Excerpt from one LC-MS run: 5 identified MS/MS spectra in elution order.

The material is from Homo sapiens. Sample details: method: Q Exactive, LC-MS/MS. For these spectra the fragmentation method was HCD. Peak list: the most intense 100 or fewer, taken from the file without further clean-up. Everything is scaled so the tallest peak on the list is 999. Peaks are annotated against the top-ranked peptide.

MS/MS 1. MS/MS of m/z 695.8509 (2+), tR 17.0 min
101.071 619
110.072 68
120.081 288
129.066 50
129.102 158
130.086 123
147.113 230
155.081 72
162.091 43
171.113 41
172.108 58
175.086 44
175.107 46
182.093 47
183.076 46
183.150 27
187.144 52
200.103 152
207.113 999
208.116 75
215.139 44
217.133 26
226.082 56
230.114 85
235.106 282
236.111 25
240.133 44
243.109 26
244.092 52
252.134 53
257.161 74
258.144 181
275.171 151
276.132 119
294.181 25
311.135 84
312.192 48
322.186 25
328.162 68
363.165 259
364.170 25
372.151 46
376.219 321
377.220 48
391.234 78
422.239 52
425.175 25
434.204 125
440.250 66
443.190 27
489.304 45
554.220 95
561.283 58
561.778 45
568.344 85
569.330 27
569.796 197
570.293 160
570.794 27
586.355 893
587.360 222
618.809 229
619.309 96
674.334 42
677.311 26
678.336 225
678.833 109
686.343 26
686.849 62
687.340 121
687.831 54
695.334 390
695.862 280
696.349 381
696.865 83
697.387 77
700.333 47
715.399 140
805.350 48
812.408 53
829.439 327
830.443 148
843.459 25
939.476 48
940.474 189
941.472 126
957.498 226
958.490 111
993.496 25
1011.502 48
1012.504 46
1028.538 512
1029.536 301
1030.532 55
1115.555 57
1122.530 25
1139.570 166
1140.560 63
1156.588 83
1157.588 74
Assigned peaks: 147.113: y1 +K, 275.171: y2 +Q, 376.219: y3 +T, 489.304: y4 +L, 586.355: y5 +P, 715.399: y6 +E, 829.439: y7 +N, 957.498: y8 +Q, 1028.538: y9 +A, 1156.588: y10 +Q, 235.106: b2 +SF, 363.165: b3 +Q, 434.204: b4 +A, 805.350: b7 +QNE, 129.102: y1-H2O, 130.086: y1-NH3, 257.161: y2-H2O, 258.144: y2-NH3, 568.344: y5-H2O, 569.330: y5-NH3, 812.408: y7-NH3, 940.474: y8-NH3, 1011.502: y9-NH3, 1139.570: y10-NH3, 569.796: y10-H2O++, 207.113: a2, 686.849: prec-H2O++, 687.340: prec-NH3++, 172.108: int QA-CO, 187.144: int LT-CO, 200.103: int QA, 215.139: int LT, 226.082: int NE-H2O, 230.114: int TQ, 243.109: int QN, 244.092: int NE, 294.181: int PLT-H2O, 312.192: int PLT, 328.162: int QAQ, 372.151: int QNE, 440.250: int PLTQ, 443.190: int AQNE, 101.071: Imm-Q, 120.081: Imm-F, 208.116: a2 isotope, 236.111: b2 isotope, 364.170: b3 isotope, 377.220: y3 isotope, 570.293: y10-H2O++ isotope, 570.794: y10-H2O++ 2nd isotope, 587.360: y5 isotope, 830.443: y7 isotope, 941.472: y8-NH3 isotope, 1012.504: y9-NH3 isotope, 1029.536: y9 isotope, 1030.532: y9 2nd isotope, 1157.588: y10 isotope
Best candidate: SFQAQNEPLTQK (prob. 99%)

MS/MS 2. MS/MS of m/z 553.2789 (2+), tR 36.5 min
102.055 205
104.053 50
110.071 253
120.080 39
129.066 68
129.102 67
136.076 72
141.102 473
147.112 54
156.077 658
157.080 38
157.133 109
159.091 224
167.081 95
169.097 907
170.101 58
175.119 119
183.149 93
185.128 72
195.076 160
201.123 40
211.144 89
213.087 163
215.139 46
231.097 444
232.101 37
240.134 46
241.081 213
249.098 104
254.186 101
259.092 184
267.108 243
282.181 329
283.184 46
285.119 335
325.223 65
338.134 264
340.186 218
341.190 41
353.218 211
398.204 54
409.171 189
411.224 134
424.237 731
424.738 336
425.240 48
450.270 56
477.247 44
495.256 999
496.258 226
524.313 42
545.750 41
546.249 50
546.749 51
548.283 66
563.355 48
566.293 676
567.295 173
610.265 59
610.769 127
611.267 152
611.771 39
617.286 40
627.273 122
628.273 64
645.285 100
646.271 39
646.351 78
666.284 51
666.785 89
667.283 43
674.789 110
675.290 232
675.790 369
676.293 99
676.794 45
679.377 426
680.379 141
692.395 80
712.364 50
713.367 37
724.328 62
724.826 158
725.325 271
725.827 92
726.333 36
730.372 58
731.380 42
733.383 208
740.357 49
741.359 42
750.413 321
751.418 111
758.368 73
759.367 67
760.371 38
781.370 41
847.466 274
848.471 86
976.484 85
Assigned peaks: 156.077: y1 +H, 285.119: y2 +E, 398.204: y3 +I, 495.256: y4 +P, 566.293: y5 +A, 679.377: y6 +I, 750.413: y7 +A, 847.466: y8 +P, 424.237: y8++, 259.092: b2 +EQ[Deamidated], 267.108: y2-H2O, 477.247: y4-H2O, 548.283: y5-H2O, 241.081: b2-H2O, 338.134: b3-H2O, 409.171: b4-H2O, 102.055: a1, 231.097: a2, 141.102: int PA-CO, 157.133: int AI-CO, 169.097: int PA, 183.149: int PI-CO, 185.128: int AI, 211.144: int PI, 282.181: int PAI, 340.186: int PIE, 353.218: int PAIA, 411.224: int Q[Deamidated]PAI, 450.270: int PAIAP, 563.355: int PAIAPI, 110.071: Imm-H, 157.080: y1 isotope, 170.101: int PA isotope, 232.101: a2 isotope, 283.184: int PAI isotope, 341.190: int PIE isotope, 424.738: y8++ isotope, 425.240: y8++ 2nd isotope, 496.258: y4 isotope, 567.295: y5 isotope, 680.379: y6 isotope, 751.418: y7 isotope, 848.471: y8 isotope
Best candidate: EQ[Deamidated]PAIAPIEH (prob. 99%)

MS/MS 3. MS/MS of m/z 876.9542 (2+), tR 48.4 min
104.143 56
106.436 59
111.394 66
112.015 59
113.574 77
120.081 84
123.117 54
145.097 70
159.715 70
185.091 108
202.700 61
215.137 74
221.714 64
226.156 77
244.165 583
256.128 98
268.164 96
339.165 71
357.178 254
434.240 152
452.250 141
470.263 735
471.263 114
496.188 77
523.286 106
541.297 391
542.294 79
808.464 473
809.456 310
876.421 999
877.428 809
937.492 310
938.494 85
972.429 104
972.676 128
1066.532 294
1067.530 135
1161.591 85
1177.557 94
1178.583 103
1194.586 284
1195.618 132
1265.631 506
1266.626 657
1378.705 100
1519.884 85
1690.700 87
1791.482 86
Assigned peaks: 244.165: y2 +PK, 470.263: y4 +PE, 541.297: y5 +A, 808.464: y8 +PVA, 937.492: y9 +E, 1066.532: y10 +E, 1194.586: y11 +Q, 1265.631: y12 +A, 1378.705: y13 +L, 226.156: y2-H2O, 452.250: y4-H2O, 523.286: y5-H2O, 1177.557: y11-NH3, 256.128: b3-H2O, 357.178: b4-H2O, 1266.626: b13-NH3, 145.097: a2, 215.137: int TL, 268.164: int PVA, 471.263: y4 isotope, 938.494: y9 isotope, 1067.530: y10 isotope
Best candidate: ATTTLAQEEPVAAPEPK (prob. 99%)

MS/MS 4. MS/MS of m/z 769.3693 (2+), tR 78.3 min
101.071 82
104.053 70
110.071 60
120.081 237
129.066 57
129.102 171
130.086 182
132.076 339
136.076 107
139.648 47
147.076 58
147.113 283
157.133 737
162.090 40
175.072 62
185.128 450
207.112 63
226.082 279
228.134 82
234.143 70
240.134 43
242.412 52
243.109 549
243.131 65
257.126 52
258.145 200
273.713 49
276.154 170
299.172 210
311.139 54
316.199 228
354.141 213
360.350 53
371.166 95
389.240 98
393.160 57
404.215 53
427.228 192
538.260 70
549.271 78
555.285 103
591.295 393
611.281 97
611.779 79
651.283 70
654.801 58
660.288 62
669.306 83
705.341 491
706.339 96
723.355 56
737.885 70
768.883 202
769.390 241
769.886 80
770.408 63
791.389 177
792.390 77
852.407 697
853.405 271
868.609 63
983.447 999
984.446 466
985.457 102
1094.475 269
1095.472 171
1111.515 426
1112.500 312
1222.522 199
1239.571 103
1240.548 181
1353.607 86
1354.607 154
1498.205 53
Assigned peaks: 147.113: y1 +K, 276.154: y2 +E, 389.240: y3 +L, 591.295: y5 +SD, 705.341: y6 +N, 852.407: y7 +F, 983.447: y8 +M, 1111.515: y9 +Q, 1239.571: y10 +Q, 1353.607: y11 +N, 185.128: b2 +AL, 299.172: b3 +N, 427.228: b4 +Q, 555.285: b5 +Q, 129.102: y1-H2O, 130.086: y1-NH3, 258.145: y2-H2O, 1094.475: y9-NH3, 1222.522: y10-NH3, 611.281: y10-H2O++, 538.260: b5-NH3, 669.306: b6-NH3, 157.133: a2, 228.134: int LN, 243.109: int NQ, 243.131: int LE, 257.126: int QQ, 371.166: int NQQ, 393.160: int MFN, 101.071: Imm-Q, 104.053: Imm-M, 120.081: Imm-F, 611.779: y10-H2O++ isotope, 706.339: y6 isotope, 853.405: y7 isotope, 984.446: y8 isotope, 985.457: y8 2nd isotope, 1095.472: y9-NH3 isotope
Best candidate: ALNQQMFNSDLEK (prob. 99%)

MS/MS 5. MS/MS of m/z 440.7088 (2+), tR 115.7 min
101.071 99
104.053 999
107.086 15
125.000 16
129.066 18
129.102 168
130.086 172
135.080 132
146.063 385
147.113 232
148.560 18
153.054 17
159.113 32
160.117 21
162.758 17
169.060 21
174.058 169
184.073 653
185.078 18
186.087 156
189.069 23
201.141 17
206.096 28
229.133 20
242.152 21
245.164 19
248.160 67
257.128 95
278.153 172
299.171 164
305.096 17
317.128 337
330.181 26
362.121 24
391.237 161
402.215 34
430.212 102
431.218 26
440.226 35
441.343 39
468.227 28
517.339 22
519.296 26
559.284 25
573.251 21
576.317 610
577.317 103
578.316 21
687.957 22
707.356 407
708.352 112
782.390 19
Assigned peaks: 147.113: y1 +K, 278.153: y2 +M, 391.237: y3 +L, 519.296: y4 +Q, 576.317: y5 +G, 707.356: y6 +M, 174.058: b1 +[Acetyl]-M, 305.096: b2 +M, 362.121: b3 +G, 129.102: y1-H2O, 130.086: y1-NH3, 146.063: a1, 186.087: int GQ, 189.069: int MG, 242.152: int QL, 299.171: int GQL, 317.128: int MGQ, 430.212: int MGQL, 101.071: Imm-Q, 104.053: Imm-M, 431.218: int MGQL isotope, 577.317: y5 isotope, 578.316: y5 2nd isotope, 708.352: y6 isotope
Best candidate: [Acetyl]-MMGQLMK (prob. 99%)